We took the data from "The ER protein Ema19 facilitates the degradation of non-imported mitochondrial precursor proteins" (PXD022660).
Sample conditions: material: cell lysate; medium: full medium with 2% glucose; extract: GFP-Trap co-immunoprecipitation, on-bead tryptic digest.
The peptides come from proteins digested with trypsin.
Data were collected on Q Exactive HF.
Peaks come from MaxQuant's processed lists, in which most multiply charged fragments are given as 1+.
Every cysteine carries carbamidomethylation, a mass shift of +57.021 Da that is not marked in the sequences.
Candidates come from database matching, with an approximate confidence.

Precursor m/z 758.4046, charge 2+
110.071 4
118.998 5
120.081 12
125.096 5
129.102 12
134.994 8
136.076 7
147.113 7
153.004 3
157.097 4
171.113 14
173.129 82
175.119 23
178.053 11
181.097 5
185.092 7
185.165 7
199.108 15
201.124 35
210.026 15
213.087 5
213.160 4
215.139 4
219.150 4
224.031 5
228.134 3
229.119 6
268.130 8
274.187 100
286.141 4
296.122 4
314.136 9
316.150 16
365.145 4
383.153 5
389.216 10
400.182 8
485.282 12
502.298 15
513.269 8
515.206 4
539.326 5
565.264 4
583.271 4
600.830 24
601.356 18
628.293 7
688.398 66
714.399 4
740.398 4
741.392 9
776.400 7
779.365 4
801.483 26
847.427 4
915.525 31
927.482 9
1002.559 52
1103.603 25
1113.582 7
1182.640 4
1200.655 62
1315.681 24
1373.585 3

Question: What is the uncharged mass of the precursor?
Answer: Using (m/z − 1.00728) × 2, the mass is 1514.795 Da.

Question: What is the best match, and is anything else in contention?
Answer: {"SIDPTSNLSVLDVR": "very high, 99%"}

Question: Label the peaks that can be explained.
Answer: 175.119: y1 | 274.187: y2 | 389.216: y3 | 502.298: y4 | 688.398: y6 | 801.483: y7 | 915.525: y8 | 1002.559: y9 | 1103.603: y10 | 1200.655: y11 | 600.830: y11^2 | 1315.681: y12 | 201.124: b2 | 316.150: b3 | 1182.640: y11-H2O | 583.271: b6-H2O | 173.129: a2 | 171.113: int(PT-CO) | 181.097: int(PT-H2O) | 185.092: int(DP-CO) | 185.165: int(VL-CO) | 199.108: int(PT) | 213.087: int(DP) | 213.160: int(VL) | 228.134: int(NL) | 229.119: int(ID) | 268.130: int(PTS-H2O) | 286.141: int(PTS) | 296.122: int(DPT-H2O) | 314.136: int(DPT) | 400.182: int(PTSN) | 513.269: int(PTSNL)

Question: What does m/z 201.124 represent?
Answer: The ion b2 gives the peak at m/z 201.124; it corresponds to the first 2 residues (SI), charge 1+.

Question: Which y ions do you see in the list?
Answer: y1, y2, y3, y4, y6, y7, y8, y9, y10, y11 and y12.